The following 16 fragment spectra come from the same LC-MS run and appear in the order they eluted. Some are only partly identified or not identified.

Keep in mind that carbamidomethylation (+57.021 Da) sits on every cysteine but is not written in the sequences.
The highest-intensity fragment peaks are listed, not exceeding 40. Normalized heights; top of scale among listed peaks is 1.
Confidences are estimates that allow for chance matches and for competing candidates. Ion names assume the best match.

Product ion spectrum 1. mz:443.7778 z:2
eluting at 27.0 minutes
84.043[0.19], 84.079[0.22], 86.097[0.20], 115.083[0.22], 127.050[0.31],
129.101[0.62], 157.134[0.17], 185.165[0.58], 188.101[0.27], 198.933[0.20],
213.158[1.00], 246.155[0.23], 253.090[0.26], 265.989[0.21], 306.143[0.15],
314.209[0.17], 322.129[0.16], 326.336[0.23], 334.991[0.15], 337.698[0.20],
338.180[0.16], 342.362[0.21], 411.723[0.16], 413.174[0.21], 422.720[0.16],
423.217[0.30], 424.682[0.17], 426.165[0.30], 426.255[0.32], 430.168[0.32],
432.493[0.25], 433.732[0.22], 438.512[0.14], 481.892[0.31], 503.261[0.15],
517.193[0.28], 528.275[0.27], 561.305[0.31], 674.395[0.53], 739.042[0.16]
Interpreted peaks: -
Leading candidate: no reliable match
Observed mass: 885.541 Da

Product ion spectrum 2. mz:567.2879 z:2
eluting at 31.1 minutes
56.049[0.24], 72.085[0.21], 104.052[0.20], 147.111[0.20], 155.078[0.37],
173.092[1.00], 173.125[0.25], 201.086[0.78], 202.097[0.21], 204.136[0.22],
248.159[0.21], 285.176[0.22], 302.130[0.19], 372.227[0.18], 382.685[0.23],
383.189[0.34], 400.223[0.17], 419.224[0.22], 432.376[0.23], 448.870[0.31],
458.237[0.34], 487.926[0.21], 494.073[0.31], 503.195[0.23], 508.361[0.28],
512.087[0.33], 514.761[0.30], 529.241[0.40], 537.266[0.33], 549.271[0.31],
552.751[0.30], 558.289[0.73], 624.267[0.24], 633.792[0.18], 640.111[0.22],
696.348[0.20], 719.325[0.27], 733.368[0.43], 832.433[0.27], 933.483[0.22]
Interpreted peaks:
147.11: y1
204.14: y2
733.37: y7
832.43: y8
933.48: y9
201.09: b2
302.13: b3
372.23: y4-H2O
458.24: y9-H2O++
383.19: b4-H2O
173.09: a2
558.29: precursor-H2O++
Leading candidate: AETVS(+27.99)EVSVGK
Match confidence: 0.45
Lower-ranked matches: AETVSEVS(+27.99)VGK [0.40]
Observed mass: 1132.561 Da

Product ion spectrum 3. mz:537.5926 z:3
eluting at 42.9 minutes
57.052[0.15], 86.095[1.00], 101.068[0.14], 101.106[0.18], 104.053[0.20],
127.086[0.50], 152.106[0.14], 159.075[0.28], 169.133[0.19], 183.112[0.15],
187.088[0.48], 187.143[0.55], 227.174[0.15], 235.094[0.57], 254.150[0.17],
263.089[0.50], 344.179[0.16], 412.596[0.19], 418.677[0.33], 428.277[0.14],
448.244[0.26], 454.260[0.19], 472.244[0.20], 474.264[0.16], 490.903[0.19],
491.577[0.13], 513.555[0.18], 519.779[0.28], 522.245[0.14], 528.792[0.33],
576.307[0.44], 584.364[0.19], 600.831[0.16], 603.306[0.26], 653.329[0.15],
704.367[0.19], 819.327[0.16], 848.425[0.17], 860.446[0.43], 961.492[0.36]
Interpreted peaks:
448.24: y4
576.31: y5
704.37: y6
263.09: b2
418.68: b7++
344.18: y6-NH3++
819.33: b7-NH3
235.09: a2
104.05: imm M
Leading candidate: MMVDGMK(+43.01)AQQSVSR
Match confidence: 0.40
Observed mass: 1609.756 Da

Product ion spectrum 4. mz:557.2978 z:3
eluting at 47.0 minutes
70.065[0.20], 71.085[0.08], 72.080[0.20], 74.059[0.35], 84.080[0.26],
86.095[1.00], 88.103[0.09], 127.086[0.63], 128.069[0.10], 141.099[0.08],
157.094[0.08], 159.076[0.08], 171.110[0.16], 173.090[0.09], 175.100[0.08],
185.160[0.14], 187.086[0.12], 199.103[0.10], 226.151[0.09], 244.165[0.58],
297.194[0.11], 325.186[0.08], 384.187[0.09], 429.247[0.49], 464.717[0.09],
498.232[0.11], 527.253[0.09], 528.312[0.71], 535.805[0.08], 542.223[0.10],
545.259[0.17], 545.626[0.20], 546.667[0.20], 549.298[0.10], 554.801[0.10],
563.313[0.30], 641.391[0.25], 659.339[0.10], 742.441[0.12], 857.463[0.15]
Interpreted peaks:
74.06: y1++
244.17: y2
429.25: y4
528.31: y5
641.39: y6
742.44: y7
857.46: y8
563.31: y10++
171.11: b2
545.26: b6
464.72: b9++
554.80: y10-NH3++
325.19: b4-H2O
527.25: b6-H2O
159.08: GT internal
173.09: TA internal
384.19: DPK(+43.01) internal
70.07: imm P
72.08: imm V
84.08: imm K-NH3
86.10: imm L/I
Leading candidate: LGTASDPK(+43.01)DTIVGQPK
Match confidence: 0.90
Elemental formula: C71H120N20O26
Precursor mass error: +2.0 ppm
Explained intensity: 68%
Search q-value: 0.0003
Observed mass: 1668.872 Da

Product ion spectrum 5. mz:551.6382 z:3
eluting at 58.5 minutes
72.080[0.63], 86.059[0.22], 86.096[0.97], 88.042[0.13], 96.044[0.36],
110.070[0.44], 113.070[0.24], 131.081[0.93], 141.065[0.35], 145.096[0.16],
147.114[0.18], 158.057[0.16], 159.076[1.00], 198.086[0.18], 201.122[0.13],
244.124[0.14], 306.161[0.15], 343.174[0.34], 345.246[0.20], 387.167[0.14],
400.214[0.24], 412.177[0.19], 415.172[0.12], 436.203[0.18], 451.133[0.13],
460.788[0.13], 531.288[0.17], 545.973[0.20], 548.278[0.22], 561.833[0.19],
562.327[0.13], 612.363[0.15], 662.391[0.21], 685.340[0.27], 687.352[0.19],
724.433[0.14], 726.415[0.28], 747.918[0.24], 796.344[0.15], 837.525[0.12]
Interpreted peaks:
147.11: y1
345.25: y3
724.43: y6
837.53: y7
561.83: y10++
612.36: y11++
747.92: y14++
159.08: b2
141.07: b2-H2O
198.09: b3-H2O
412.18: b5-H2O
131.08: a2
201.12: VT internal
72.08: imm V
86.10: imm L/I
110.07: imm H
Leading candidate: GTGDVTADVLAK(+43.01)HVVK
Match confidence: 0.35
Observed mass: 1651.893 Da

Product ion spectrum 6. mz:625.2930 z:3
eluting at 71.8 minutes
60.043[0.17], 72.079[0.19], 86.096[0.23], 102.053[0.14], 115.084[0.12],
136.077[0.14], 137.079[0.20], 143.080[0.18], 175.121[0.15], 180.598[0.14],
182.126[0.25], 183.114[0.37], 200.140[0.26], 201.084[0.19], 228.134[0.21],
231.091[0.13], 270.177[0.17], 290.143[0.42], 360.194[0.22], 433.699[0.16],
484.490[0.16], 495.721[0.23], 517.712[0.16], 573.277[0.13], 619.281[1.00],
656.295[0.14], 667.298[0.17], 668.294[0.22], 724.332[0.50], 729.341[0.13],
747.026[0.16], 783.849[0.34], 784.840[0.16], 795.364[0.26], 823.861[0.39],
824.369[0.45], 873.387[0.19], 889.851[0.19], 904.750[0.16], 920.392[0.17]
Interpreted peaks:
175.12: y1
290.14: y2
667.30: y5
724.33: y6
795.36: y7
433.70: y8++
823.86: y16++
873.39: y17++
228.13: b2
656.30: b7-NH3
920.39: b9-NH3
200.14: a2
619.28: precursor-H2O+++
143.08: AA internal
60.04: imm S
72.08: imm V
86.10: imm L/I
102.05: imm E
136.08: imm Y
824.37: y16++ isotope
Leading candidate: QVGTESALEAAAGYVDDR with a sodium ion in place of a proton (+21.982 Da) (unlocalised)
Match confidence: 0.40
Observed mass: 1872.857 Da

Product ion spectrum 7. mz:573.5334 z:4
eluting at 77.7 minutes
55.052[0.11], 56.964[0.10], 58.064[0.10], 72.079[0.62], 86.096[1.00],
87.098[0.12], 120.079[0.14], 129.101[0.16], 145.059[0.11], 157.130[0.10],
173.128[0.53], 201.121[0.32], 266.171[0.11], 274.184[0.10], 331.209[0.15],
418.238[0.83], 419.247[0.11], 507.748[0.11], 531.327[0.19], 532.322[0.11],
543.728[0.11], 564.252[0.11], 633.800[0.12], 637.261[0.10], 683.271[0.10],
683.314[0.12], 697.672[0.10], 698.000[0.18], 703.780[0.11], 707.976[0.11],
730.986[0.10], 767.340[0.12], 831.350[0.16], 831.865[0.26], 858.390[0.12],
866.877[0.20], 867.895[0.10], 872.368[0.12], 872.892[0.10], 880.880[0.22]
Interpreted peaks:
274.18: y2
331.21: y3
418.24: y4
531.33: y5
266.17: y5++
697.67: y19+++
201.12: b2
831.35: b15++
880.88: b16++
872.37: b16-NH3++
173.13: a2
145.06: SG internal
72.08: imm V
86.10: imm L/I
87.10: imm L/I isotope
Leading candidate: TVALNDTLEEHDIDGVISGVR + a potassium ion in place of a proton (+37.956 Da) (site open)
Match confidence: 0.40
Observed mass: 2290.104 Da

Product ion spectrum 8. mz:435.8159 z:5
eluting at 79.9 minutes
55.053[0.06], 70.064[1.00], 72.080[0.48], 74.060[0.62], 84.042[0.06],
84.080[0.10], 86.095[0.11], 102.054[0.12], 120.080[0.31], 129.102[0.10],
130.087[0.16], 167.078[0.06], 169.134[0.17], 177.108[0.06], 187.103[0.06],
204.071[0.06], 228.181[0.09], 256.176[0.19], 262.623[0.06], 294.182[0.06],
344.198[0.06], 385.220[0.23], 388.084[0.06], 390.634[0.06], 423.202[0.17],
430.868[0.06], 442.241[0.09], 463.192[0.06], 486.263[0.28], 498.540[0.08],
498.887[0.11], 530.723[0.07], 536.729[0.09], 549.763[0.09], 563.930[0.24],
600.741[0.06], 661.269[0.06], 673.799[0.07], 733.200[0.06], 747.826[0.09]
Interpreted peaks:
74.06: y1++
294.18: y2
673.80: y12++
256.18: b2
385.22: b3
486.26: b4
129.10: y1-H2O
130.09: y1-NH3
120.08: b2-NH3++
228.18: a2
344.20: PVF internal
70.06: imm P
72.08: imm V
84.08: imm K-NH3
102.05: imm E
Leading candidate: RVETPVFTSVGNVVNDEFK, carrying a calcium ion in place of two protons (+37.947 Da) at an undetermined site
Match confidence: 0.40
Observed mass: 2174.043 Da

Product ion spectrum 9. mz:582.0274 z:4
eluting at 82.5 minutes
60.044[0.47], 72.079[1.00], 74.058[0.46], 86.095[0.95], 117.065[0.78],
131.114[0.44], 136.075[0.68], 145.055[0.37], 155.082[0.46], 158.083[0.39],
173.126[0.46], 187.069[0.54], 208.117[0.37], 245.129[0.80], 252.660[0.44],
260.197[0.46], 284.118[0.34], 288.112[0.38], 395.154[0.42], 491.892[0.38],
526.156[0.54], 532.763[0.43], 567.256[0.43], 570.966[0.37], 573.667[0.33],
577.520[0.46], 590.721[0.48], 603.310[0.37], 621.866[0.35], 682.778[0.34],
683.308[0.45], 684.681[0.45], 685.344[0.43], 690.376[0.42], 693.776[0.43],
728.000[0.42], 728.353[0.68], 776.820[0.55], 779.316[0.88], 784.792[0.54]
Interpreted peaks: -
Leading candidate: none found
Observed mass: 2324.080 Da

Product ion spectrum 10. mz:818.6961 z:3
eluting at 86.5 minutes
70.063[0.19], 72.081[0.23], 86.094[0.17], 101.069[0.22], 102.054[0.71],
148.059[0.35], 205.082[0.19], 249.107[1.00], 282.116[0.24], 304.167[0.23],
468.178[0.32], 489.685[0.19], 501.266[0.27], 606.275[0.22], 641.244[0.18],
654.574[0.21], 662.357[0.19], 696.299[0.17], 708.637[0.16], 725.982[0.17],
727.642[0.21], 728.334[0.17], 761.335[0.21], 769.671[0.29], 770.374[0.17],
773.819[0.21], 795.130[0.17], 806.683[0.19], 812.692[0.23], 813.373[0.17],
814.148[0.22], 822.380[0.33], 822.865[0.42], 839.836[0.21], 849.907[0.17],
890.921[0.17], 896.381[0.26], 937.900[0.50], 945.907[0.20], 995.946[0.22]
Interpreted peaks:
148.06: y1
249.11: y2
468.18: b5
696.30: b7
839.84: b16++
896.38: b17++
945.91: b18++
641.24: b13-H2O++
812.69: precursor-H2O+++
282.12: SGH internal
70.06: imm P
72.08: imm V
86.09: imm L/I
102.05: imm E
Leading candidate: DASGHIDDPYGGNIEVLVVSETE with a potassium ion in place of a proton (+37.956 Da) (unlocalised)
Match confidence: 0.40
Observed mass: 2453.066 Da

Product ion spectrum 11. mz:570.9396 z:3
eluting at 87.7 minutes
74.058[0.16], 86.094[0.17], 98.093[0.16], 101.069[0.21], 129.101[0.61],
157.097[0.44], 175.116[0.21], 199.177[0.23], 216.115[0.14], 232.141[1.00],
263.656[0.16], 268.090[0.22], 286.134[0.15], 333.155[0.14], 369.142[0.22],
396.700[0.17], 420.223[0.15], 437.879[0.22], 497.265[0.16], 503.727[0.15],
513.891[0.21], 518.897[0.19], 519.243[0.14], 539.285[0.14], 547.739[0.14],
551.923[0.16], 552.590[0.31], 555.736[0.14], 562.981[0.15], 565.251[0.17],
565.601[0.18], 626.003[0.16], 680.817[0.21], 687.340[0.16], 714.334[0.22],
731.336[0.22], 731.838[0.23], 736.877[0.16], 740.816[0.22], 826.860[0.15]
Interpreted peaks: -
Leading candidate: not identified
Observed mass: 1709.797 Da

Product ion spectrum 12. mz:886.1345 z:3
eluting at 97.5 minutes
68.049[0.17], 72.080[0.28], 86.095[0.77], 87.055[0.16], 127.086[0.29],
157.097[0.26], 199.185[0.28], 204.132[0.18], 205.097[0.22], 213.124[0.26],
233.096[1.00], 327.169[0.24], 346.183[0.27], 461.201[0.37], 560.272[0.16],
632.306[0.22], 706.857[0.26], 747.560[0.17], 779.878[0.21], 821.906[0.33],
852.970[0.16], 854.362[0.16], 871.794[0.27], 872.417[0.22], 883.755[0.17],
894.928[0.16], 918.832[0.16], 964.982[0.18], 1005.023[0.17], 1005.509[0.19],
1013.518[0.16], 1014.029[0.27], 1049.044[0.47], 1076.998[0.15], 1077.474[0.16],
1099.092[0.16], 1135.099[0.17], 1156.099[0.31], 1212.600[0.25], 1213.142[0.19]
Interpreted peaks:
706.86: y12++
821.91: y14++
1013.52: y17++
1049.04: y18++
1156.10: y20++
233.10: b2
346.18: b3
461.20: b4
560.27: b5
1005.02: y17-NH3++
205.10: a2
157.10: VG internal
72.08: imm V
86.10: imm L/I
Leading candidate: TMLDVAVK(+43.01)LTERPVEVGEDDLQR
Match confidence: 0.40
Observed mass: 2655.382 Da

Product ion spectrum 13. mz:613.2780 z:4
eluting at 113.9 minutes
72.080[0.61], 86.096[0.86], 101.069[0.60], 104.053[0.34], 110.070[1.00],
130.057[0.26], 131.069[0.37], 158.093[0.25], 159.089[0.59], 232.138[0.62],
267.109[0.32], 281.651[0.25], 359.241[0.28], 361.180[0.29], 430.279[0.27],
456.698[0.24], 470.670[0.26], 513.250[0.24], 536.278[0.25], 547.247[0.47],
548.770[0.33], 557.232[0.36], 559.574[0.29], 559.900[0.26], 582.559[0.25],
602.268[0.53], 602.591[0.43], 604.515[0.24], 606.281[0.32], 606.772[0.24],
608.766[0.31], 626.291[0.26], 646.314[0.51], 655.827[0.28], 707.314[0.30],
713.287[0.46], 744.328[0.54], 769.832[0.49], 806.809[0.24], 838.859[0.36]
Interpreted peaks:
232.14: y2
361.18: y3
547.25: y5
646.31: y6
513.25: y9++
548.77: y10++
606.28: y11++
707.31: y19+++
158.09: y1-NH3
608.77: precursor-H2O++++
267.11: HE internal
72.08: imm V
86.10: imm L/I
101.07: imm Q
104.05: imm M
110.07: imm H
Leading candidate: MAQDVDLESLVDAIHEVADEGR and a calcium ion in place of two protons (+37.947 Da), position not fixed by the fragments
Match confidence: 0.40
Observed mass: 2449.083 Da

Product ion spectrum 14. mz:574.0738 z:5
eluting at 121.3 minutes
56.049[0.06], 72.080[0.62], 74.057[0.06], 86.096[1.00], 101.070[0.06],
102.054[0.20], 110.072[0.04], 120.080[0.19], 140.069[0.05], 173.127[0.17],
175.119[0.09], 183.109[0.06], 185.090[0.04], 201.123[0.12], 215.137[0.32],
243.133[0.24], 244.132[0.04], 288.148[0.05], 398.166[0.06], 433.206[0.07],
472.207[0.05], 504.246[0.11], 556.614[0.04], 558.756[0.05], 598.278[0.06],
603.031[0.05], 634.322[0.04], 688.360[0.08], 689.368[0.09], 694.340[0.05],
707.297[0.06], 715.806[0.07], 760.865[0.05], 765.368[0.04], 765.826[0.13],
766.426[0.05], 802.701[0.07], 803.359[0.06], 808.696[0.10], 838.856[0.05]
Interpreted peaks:
175.12: y1
433.21: y3
504.25: y4
288.15: y5++
688.36: y6
715.81: y12++
808.70: y21+++
243.13: b2
707.30: y12-NH3++
215.14: a2
173.13: TV-CO internal
201.12: TV internal
72.08: imm V
86.10: imm L/I
102.05: imm E
110.07: imm H
120.08: imm F
Leading candidate: LETVESELHDIAVEEGEFLLAAEER + a calcium ion in place of two protons (+37.947 Da) (site open)
Match confidence: 0.40
Observed mass: 2865.333 Da

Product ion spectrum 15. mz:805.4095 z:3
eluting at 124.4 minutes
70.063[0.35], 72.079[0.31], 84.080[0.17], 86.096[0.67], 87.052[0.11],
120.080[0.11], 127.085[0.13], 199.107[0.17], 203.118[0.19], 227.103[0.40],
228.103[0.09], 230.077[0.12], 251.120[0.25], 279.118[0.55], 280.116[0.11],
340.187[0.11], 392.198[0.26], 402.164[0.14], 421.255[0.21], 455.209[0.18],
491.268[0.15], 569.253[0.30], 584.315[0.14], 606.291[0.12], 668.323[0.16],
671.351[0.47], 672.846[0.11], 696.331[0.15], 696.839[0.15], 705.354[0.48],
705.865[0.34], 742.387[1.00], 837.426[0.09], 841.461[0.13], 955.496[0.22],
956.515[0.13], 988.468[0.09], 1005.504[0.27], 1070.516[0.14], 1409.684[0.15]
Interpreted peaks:
421.26: y3
584.32: y4
671.35: y5
742.39: y6
841.46: y7
955.50: y8
1070.52: y9
1409.68: y12
705.35: y12++
279.12: b2
392.20: b3
491.27: b4
606.29: b5
1005.50: b8
672.85: b11++
696.84: y12-NH3++
988.47: b8-NH3
251.12: a2
199.11: PE-CO internal
227.10: PE internal
230.08: DN internal
340.19: LPE internal
402.16: DDK(+43.01) internal
455.21: PELD internal
569.25: PELDN internal
668.32: PELDNV internal
70.06: imm P
72.08: imm V
86.10: imm L/I
120.08: imm F
Leading candidate: FMLVDDK(+43.01)LPELDNVASYVFR
Match confidence: 0.85
Elemental formula: C110H168N26O33S
Precursor mass error: +3.3 ppm
Explained intensity: 84%
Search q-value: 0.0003
Observed mass: 2413.207 Da

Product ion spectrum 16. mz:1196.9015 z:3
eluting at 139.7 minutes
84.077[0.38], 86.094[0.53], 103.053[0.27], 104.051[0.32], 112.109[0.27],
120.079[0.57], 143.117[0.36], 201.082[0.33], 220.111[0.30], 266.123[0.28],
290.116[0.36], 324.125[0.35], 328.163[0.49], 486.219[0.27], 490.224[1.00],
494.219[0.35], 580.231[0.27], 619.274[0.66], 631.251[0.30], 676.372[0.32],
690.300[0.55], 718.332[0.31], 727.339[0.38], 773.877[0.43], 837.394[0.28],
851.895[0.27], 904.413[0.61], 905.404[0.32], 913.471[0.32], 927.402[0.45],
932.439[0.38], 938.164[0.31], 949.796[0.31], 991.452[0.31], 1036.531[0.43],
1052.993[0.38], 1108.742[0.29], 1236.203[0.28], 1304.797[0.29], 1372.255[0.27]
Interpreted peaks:
490.22: y4
619.27: y5
718.33: y6
904.41: y7
991.45: y8
328.16: b3
727.34: b7
1036.53: b10
86.09: imm L/I
104.05: imm M
120.08: imm F
Leading candidate: VNNDGLNPIVFSEFATYLDVMQQSWVENNDK via the M+2 peak
Match confidence: 0.75
Lower-ranked matches: VNNDGLNPIVFSEFATYLDVMQ(+0.98)QSWVENNDK via the M+1 peak [0.05]; VNNDGLNPIVFSEFATYLDVMQQ(+0.98)SWVENNDK via the M+1 peak [0.05]
Observed mass: 3587.683 Da (M+2 peak)

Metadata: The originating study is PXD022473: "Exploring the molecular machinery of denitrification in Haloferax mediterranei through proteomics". The sample was prepared from Haloferax mediterranei ATCC 33500. Membrane pellet solubilised with Triton X-100, enriched by DEAE-Sepharose then Q-Sepharose; TCA precipitation, reduction, alkylation, trypsin in-solution digestion, C18 desalting; Agilent 1290 LC with AdvanceBio peptide mapping column, 6550 QTOF, positive ESI, Auto MS/MS top 20. The sample: strain: R-4 (ATCC 33500); material: membrane fraction (detergent micelles); genotype: wild type; treatment: anaerobic with 50 mM nitrate (denitrifying); time: 6 days anaerobic incubation; medium: 20% salt water with 0.5% yeast extract; extract: Triton X-100 solubilised membrane proteins; method: reversed-phase peptide LC, positive ESI QTOF, Auto MS/MS. Digestion was done with trypsin. Fragmentation technique: CID.